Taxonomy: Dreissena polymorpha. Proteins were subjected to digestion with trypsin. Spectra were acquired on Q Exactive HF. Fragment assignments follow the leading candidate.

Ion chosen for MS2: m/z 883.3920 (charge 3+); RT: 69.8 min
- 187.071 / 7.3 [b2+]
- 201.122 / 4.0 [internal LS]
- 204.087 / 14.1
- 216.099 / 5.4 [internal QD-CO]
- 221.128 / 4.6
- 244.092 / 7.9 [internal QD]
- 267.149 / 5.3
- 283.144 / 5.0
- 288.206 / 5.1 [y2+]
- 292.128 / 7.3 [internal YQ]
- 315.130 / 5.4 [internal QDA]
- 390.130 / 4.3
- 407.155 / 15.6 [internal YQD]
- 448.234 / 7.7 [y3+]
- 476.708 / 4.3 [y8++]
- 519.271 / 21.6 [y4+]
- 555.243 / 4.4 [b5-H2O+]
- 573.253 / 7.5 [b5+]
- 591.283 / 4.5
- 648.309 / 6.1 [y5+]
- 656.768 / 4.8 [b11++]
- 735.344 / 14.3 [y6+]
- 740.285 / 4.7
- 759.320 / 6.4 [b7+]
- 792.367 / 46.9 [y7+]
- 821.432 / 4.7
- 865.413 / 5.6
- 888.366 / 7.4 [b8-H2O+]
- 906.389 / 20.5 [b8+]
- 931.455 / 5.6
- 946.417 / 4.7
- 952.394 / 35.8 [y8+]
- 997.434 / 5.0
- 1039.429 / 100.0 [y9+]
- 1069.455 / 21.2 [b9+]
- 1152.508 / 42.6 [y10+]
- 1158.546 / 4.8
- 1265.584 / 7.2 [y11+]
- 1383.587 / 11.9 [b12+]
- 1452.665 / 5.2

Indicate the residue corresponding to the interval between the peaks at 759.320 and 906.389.
Observed difference: 147.069. Matching residue: phenylalanine (F). Residue mass: 147.068.

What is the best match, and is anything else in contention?
DAEKEN(+0.98)AFYQDALLSC(+57.02)GSEAC(+57.02)LR
Estimated confidence: fairly high, 95%